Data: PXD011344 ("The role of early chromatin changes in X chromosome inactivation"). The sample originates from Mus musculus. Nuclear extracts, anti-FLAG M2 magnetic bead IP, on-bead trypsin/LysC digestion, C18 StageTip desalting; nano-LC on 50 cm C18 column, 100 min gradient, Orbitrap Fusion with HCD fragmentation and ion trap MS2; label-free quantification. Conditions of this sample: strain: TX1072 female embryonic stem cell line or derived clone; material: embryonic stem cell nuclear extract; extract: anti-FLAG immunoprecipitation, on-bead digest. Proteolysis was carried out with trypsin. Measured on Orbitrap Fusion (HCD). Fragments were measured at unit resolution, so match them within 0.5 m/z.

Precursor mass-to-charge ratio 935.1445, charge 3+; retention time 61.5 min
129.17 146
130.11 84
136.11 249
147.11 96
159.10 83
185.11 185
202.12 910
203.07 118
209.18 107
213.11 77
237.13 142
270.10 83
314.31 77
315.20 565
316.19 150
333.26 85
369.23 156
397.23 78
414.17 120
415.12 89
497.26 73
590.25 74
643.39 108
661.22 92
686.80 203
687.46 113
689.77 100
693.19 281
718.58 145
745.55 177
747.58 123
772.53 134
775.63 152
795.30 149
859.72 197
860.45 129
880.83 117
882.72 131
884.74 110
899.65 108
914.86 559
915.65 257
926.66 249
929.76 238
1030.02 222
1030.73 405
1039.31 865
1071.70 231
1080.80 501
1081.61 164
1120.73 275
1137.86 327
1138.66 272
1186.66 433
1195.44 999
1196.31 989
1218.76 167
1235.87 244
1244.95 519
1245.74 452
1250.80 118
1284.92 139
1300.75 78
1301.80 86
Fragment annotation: 129.17 = y1-H2O, 136.11 = imm. Y, 147.11 = y1, 185.11 = b2-NH3, 202.12 = b2, 315.20 = b3, 333.26 = y3, 414.17 = b4, 643.39 = b6, 687.46 = y18(3+), 689.77 = y12(2+), 795.30 = y14(2+), 860.45 = y15(2+), 1030.73 = y18(2+), 1080.80 = y19(2+), 1137.86 = y20(2+), 1186.66 = y21-H2O(2+) or a11, 1195.44 = y21(2+), 1244.95 = y22(2+), 1301.80 = y23(2+)
Best match: SNLVDNTNQVEVLQ(deam)RDPSSPLYSVK (outside chance); alternatively SNLVDNTNQ(deam)VEVLQRDPSSPLYSVK (outside chance); alternatively SNLVDNTNQVEVLQRDPSSPLYSVK as its M+1 isotope (outside chance); alternatively SNLVDNTN(deam)QVEVLQRDPSSPLYSVK (outside chance)